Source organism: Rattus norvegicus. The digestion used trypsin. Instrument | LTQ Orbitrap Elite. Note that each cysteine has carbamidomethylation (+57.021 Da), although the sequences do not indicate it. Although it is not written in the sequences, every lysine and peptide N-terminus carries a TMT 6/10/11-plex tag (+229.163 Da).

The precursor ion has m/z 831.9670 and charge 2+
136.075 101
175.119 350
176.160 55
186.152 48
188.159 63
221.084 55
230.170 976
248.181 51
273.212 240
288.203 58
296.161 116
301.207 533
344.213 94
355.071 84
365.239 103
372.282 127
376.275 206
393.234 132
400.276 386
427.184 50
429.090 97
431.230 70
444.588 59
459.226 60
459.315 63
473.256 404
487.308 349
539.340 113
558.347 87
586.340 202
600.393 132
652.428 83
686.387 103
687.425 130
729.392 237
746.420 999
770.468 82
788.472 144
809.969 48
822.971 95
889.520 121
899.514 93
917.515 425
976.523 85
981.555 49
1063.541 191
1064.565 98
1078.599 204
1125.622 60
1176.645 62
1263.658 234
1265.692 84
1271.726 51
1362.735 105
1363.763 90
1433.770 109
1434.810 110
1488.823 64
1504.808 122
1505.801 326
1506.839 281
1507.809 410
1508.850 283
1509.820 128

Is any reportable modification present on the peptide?
Modifications to report: none.

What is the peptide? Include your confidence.
AVSISTEPPTYLR
Probability: 99%

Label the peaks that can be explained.
136.075 = immonium Y; 175.119 = y1; 230.170 = cleaved tag; 273.212 = a1; 288.203 = y2; 296.161 = int PPT; 301.207 = b1; 372.282 = a2; 400.276 = b2; 459.226 = int PPTY; 459.315 = a3; 487.308 = b3; 600.393 = b4; 687.425 = b5; 729.392 = y6-NH3; 746.420 = y6; 770.468 = b6-H2O; 788.472 = b6; 889.520 = a7; 917.515 = b7; 1063.541 = y9; 1263.658 = y11; 1362.735 = y12; 1488.823 = b12

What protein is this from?
SWI/SNF-related matrix-associated actin-dependent regulator of chromatin subfamily B member 1 (Smarcb1, A0ABK0KYM1), residues 132 to 144.